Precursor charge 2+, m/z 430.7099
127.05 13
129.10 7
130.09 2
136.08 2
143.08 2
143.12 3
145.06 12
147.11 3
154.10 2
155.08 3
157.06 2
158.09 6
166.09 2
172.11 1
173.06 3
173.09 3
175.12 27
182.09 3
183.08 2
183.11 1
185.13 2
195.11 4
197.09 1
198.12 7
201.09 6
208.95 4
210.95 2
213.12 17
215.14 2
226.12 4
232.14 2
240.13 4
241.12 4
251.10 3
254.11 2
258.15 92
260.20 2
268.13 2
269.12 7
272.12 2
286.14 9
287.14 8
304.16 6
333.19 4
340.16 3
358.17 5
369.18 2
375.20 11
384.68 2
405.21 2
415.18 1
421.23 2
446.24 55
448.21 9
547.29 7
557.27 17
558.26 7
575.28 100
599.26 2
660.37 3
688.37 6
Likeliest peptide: (+57.02)-DLEAAER [85%] or D(+57.02)LEAAER [5%]
The site of the modification is ambiguous.
Chemical formula: C34H57N11O15
Calculated monoisotopic mass: 859.4036 Da
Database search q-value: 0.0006
Protein match: Lactase-like protein (LCTL, Q6UWM7)
Protein's organism: Homo sapiens
Precursor neutral mass: 859.405 Da
Fragment annotation (best match): 575.28 = y5+, 258.15 = a2+, 446.24 = y4+, 175.12 = y1+, 557.27 = y5-H2O+, 145.06 = a1+, 375.20 = y3+, 286.14 = b2+, 287.14 = y2-NH3+, 158.09 = y1-NH3+, 201.09 = int(EA), 304.16 = y2+, 688.37 = y6+, 358.17 = y3-NH3+, 173.06 = b1+, 173.09 = int(EA-CO), 272.12 = int(EAA), 268.13 = b2-H2O+, 183.08 = int(EA-H2O), 143.08 = int(AA), 254.11 = int(EAA-H2O), 415.18 = b3+

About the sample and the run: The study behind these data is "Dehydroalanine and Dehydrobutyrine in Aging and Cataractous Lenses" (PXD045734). Sample: Homo sapiens. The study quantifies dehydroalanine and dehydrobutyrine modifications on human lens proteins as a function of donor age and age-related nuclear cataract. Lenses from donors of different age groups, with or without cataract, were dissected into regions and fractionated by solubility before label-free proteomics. The sample: material: lens fiber cells; extract: urea-insoluble fraction. Proteins were digested with trypsin. How were the spectra acquired? On Q Exactive, using HCD.